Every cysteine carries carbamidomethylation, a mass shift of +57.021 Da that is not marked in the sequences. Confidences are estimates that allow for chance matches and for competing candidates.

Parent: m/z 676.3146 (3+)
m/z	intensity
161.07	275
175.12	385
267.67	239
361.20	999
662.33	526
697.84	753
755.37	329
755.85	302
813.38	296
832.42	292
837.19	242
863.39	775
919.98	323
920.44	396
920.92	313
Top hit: GMITDDERYNAVTAEWR [fairly high]
Calculated mass: 2025.9214 Da
Error: +0.3 ppm
Protein: DNA-directed RNA polymerase subunit beta' (rpoC, Q04IK7)
Residues: 690-706
Observed mass: 2025.922 Da
Residues the ladder does not order: G1-I3, T4-D5, E7-N10, A11-V12, T13-E15
Peak identities:
y1 175.12
y2 361.20
y5 662.33
y7 832.42
y11++ 697.84
y12++ 755.37
y14++ 863.39
a2 161.07

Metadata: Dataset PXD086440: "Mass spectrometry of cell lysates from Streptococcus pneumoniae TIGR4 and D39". Species listed for the study: Streptococcus pneumoniae TIGR4 and Streptococcus pneumoniae D39. Sample conditions: strain: D39; genotype: wild type; material: cell lysate; extract: size-exclusion fractions 4-5, >10 kDa, SDS-PAGE band. The protease here was trypsin. Spectra were acquired on Q Exactive HF.